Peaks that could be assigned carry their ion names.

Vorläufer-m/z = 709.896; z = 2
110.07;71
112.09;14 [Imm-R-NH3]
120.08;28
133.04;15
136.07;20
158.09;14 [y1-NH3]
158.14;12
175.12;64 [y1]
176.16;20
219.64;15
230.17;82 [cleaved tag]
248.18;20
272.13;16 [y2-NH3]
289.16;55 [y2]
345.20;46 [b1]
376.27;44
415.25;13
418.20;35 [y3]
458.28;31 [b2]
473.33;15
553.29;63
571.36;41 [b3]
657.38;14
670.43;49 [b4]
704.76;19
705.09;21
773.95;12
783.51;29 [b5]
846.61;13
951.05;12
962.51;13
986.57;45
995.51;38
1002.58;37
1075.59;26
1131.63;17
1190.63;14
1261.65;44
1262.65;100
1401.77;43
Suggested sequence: (tmt)-DLLVLW(diox)ENR
Estimated confidence: fairly high, 90%
Alternatives: n/a
Calculated monoisotopic mass: 1417.7768 Da | Intensity explained: 37% | Backbone bonds with an ion: 8 of 8 | Taxon: Nematostella vectensis | Residues whose order the peaks leave open: none

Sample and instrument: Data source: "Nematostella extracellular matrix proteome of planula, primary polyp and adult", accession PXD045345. Taxon: Nematostella vectensis. Sample details: material: decellularized mesoglea (extracellular matrix). Cleaved with trypsin. MS instrument: Q Exactive.